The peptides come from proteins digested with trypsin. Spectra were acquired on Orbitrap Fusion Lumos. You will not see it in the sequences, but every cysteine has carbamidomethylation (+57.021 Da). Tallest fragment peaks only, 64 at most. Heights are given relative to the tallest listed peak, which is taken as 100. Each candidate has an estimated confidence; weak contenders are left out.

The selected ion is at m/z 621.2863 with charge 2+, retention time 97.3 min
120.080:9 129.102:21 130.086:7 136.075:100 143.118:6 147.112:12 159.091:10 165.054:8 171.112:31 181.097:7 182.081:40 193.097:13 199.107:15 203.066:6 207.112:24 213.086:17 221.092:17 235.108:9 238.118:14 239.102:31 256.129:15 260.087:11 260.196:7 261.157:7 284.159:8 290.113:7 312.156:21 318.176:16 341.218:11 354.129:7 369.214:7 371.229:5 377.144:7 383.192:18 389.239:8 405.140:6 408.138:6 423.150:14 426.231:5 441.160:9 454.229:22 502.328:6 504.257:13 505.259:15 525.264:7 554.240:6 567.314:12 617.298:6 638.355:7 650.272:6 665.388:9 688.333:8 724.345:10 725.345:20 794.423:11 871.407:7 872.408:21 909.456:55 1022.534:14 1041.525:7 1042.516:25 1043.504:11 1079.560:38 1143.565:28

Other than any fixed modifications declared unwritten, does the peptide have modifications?
Nope.

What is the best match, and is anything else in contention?
AYPDVAALSDGY (prob. 0.99)

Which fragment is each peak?
mz,ion
182.081,y1 +Y
239.102,y2 +G
354.129,y3 +D
441.160,y4 +S
554.240,y5 +L
235.108,b2 +AY
617.298,b6
688.333,b7 +A
221.092,y2-H2O
423.150,y4-H2O
207.112,a2
260.087,internal SDG
312.156,internal PDV
383.192,internal PDVA
454.229,internal PDVAA
567.314,internal PDVAAL
136.075,immonium Y